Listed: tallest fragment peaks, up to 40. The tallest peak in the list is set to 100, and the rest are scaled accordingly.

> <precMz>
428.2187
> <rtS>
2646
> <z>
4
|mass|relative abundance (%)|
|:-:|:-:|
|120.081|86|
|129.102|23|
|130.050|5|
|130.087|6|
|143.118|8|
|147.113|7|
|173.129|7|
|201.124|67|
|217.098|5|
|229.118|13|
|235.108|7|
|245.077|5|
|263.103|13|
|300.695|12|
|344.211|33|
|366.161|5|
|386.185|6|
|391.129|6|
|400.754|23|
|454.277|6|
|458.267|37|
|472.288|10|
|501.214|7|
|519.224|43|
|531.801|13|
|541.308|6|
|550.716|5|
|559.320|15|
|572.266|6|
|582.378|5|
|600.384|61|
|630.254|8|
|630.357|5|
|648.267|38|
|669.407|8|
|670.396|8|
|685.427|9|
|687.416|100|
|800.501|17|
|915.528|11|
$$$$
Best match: KMGSDEFDISPRISK
Probability correct: 0.99
Modifications: none; Precursor mass error: +0.2 ppm; Matched intensity: 89%; Protein match: MAX gene-associated protein (MGA, Q8IWI9); Taxon: Homo sapiens; Observed mass: 1708.846 Da; Stretches of unproven order: K1-D5, P11-S14
Peak identities: 147.113 -> y1, 600.384 -> y5, 300.695 -> y5++, 687.416 -> y6, 344.211 -> y6++, 800.501 -> y7, 400.754 -> y7++, 915.528 -> y8, 458.267 -> y8++, 531.801 -> y9++, 519.224 -> b5, 648.267 -> b6, 129.102 -> y1-H2O, 130.087 -> y1-NH3, 582.378 -> y5-H2O, 669.407 -> y6-H2O, 386.185 -> b4-H2O, 501.214 -> b5-H2O, 630.254 -> b6-H2O, 173.129 -> internal IS-CO, 201.124 -> internal IS, 229.118 -> internal DI, 235.108 -> internal FD-CO, 245.077 -> internal DE, 263.103 -> internal FD, 391.129 -> internal MGSD, 454.277 -> internal ISPR, 120.081 -> imm. F

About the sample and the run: The sample is from Homo sapiens. The sample: strain: U2OS; treatment: hydroxyurea; time: 24 h; extract: His10-SUMO-2 conjugate purification (denaturing). Proteins were subjected to digestion with trypsin. Frag. method: HCD.